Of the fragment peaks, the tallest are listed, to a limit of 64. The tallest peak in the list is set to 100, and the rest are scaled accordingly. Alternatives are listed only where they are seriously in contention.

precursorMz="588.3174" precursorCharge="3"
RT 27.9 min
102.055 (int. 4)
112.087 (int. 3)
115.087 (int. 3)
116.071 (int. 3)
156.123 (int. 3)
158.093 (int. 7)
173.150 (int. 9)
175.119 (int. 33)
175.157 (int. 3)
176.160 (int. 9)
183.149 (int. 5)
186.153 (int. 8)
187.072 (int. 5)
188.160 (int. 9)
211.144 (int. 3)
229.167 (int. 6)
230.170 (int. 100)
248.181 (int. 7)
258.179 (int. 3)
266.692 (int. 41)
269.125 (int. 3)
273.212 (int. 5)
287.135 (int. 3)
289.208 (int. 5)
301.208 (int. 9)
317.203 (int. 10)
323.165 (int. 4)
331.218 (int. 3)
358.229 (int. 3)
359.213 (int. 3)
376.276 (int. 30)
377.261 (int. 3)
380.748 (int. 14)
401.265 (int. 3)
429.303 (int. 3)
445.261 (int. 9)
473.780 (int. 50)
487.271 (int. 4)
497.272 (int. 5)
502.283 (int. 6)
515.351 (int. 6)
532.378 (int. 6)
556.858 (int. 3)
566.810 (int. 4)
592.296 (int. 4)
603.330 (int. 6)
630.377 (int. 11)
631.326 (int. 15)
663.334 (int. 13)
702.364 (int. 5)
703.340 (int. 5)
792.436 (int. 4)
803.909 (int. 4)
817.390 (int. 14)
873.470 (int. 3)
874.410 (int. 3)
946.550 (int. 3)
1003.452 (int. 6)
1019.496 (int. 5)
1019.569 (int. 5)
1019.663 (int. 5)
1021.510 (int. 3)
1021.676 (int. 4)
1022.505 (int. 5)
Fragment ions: 376.276 -> y1 +K[+229.1629], 532.378 -> y2 +R, 266.692 -> y2^2+, 380.748 -> y4^2+ +ID, 946.550 -> y6 +GE, 473.780 -> y6^2+, 566.810 -> y8^2+ +AD, 317.203 -> b1 +[+229.1629]-S, 445.261 -> b2 +Q, 502.283 -> b3 +G, 631.326 -> b4 +E, 702.364 -> b5 +A, 817.390 -> b6 +D, 874.410 -> b7 +G, 1003.452 -> b8 +E, 515.351 -> y2-NH3, 258.179 -> y2-NH3^2+, 630.377 -> y3-NH3, 289.208 -> a1, 603.330 -> a4, 187.072 -> internal-GE, 102.055 -> imm E, 112.087 -> imm R-NH3, 230.170 -> tag ion
Suggested sequence: [+229.1629]-SQGEADGEIDRK[+229.1629]
Match confidence: almost certain
Chemical formula: C67[13C]8H125N19[15N]2O27
Monoisotopic mass: 1761.9263 Da
Intensity explained: 62%
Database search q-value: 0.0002
From protein: 40S ribosomal protein S21 (EMIHUDRAFT_76734, R1BPS5)
Residues: 60-71
Protein's organism: Emiliania huxleyi

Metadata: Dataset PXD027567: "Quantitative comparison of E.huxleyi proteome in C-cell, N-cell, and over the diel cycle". In terms of species, the sample is from Emiliania huxleyi. Protease for the digest: trypsin. Fragmentation: HCD; instrument: Q Exactive HF.